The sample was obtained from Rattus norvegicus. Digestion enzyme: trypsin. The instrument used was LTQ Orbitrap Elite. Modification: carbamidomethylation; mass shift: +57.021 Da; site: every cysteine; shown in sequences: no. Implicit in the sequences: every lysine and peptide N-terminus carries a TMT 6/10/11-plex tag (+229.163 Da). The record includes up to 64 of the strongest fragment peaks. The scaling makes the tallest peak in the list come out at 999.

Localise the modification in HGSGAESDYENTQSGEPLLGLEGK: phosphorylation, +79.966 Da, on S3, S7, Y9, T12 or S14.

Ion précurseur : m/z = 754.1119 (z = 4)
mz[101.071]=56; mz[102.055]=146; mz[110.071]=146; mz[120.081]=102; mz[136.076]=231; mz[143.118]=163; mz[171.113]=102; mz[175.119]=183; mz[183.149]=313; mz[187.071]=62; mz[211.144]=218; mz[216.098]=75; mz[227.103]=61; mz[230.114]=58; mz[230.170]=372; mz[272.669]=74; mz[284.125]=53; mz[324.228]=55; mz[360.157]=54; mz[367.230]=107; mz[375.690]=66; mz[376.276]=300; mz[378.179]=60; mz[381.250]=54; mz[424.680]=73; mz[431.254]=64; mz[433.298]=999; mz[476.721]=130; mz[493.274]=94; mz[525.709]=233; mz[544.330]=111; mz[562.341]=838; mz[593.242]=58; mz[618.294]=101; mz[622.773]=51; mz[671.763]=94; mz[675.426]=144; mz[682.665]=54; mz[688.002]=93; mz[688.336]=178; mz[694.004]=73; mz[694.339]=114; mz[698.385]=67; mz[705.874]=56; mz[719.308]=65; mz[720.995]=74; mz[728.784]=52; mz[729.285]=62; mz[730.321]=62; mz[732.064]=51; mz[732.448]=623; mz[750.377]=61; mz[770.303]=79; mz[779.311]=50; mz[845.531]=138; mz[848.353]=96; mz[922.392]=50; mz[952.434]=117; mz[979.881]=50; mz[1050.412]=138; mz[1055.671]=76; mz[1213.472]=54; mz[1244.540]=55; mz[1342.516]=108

ion(s): b6^2 at 424.680, b5 at 719.308 and b6 at 848.353 | fits: S3 | does not fit: S7. The signal assigned to b8^2 at 525.709, b6 at 848.353 and b8 at 1050.412 is compatible with S3 and not with Y9. Localization to S3 is in line with b8^2 at 525.709, b8 at 1050.412 and b10 at 1342.516; localization to T12 is not. The location is S3: HGS[Phospho]GAESDYENTQSGEPLLGLEGK.

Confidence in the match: 99%
Peak annotations:
101.071: imm Q
102.055: imm E
110.071: imm H
136.076: imm Y
143.118: internal-LG-CO
171.113: internal-LG
183.149: internal-PL-CO
187.071: internal-GE
211.144: internal-PL
216.098: internal-NT
227.103: internal-EP
230.114: internal-TQ
230.170: cleaved tag
272.669: y3-H2O^2
284.125: internal-GEP
324.228: internal-PLL
360.157: b5^2
367.230: b1
375.690: b6-H3PO4^2
376.276: y1
381.250: internal-PLLG
424.680: b6^2
433.298: y2
476.721: b8-H3PO4^2
493.274: b3-H3PO4
525.709: b8^2
544.330: y3-H2O
562.341: y3
622.773: b10-H3PO4^2
671.763: b10^2
675.426: y4
719.308: b5
728.784: b11^2
729.285: b11^2 iso1
730.321: b12-H3PO4^2
732.448: y5
750.377: b6-H3PO4
770.303: b12-H2O^2
779.311: b12^2
845.531: y6
848.353: b6
952.434: b8-H3PO4
979.881: b16^2
1050.412: b8
1055.671: y8
1213.472: b9
1244.540: b10-H3PO4
1342.516: b10